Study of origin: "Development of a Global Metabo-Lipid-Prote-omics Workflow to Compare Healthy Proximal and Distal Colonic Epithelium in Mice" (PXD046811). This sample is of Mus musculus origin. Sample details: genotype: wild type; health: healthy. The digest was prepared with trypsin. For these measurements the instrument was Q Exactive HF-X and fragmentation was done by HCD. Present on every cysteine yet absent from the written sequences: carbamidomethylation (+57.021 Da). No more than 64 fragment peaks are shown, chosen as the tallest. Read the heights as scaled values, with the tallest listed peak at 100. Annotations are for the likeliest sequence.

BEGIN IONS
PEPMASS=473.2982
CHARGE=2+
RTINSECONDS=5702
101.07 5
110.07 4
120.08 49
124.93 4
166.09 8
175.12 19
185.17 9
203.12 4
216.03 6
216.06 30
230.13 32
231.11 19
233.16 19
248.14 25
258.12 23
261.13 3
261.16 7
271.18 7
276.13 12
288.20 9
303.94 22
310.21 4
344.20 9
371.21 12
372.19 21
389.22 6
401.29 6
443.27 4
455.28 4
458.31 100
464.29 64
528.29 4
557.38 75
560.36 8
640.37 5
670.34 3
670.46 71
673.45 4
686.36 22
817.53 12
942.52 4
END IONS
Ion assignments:
ion	m/z
y_1	175.12
y_2	288.20
y_3	401.29
y_4	458.31
y_5	557.38
y_6	670.46
y_7	817.53
b_2	276.13
b_3	389.22
y_2-NH3	271.18
b_2-H2O	258.12
b_3-H2O	371.21
b_3-NH3	372.19
a_1	101.07
a_2	248.14
p-H2O(2+)	464.29
internal FL-CO	233.16
internal FL	261.16
F immonium	120.08
Shortlist:
1. QFLVGLLR, 99%
Modifications: none; Elemental formula: C45H76N12O10; Error: +1.2 ppm; Backbone bonds with an ion: 7 of 7; Protein: Matrilin-4 (Matn4, O89029); Residues: 57-64; Neutral mass: 944.582 Da